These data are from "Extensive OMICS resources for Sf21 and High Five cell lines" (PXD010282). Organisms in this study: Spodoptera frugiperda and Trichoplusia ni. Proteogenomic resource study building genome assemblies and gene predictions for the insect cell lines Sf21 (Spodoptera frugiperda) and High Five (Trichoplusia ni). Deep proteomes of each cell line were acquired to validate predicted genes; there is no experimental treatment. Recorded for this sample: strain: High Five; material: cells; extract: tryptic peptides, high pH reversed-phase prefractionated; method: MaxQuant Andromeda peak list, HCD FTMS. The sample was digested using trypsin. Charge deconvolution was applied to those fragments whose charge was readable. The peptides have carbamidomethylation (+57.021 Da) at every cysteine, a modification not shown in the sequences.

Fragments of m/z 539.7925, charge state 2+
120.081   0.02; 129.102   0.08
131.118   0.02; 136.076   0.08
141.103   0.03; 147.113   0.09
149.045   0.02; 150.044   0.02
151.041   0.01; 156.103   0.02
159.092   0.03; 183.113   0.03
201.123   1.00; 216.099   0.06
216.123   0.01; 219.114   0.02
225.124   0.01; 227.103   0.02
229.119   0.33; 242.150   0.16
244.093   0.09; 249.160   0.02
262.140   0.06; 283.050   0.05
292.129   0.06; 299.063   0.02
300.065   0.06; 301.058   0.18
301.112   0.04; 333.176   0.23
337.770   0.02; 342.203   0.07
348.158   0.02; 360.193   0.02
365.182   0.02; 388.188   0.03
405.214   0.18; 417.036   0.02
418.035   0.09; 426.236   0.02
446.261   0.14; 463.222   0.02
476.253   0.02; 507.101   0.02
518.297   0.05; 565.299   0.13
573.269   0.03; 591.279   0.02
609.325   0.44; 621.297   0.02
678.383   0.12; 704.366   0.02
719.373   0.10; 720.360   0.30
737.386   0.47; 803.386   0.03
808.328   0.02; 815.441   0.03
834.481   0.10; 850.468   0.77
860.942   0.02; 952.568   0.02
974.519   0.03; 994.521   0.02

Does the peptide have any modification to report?
No modifications to list.

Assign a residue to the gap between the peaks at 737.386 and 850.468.
The residue matching the gap of 113.082 is leucine or isoleucine (L/I), residue mass 113.084.

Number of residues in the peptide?
9 residues long.

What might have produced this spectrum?
DIIQYIADK
Match confidence: 99%
Could also be: nothing close

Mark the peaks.
y1-H2O at 129.102 | Y immonium at 136.076 | y1 at 147.113 | a2 at 201.123 | b2 at 229.119 | IQ internal at 242.150 | y2 at 262.140 | QY internal at 292.129 | y3 at 333.176 | b3 at 342.203 | y6-H2O++ at 360.193 | IQY internal at 405.214 | y4 at 446.261 | YIAD internal at 463.222 | QYIA internal at 476.253 | IIQY internal at 518.297 | y5 at 609.325 | y6-H2O at 719.373 | y6-NH3 at 720.360 | y6 at 737.386 | y7 at 850.468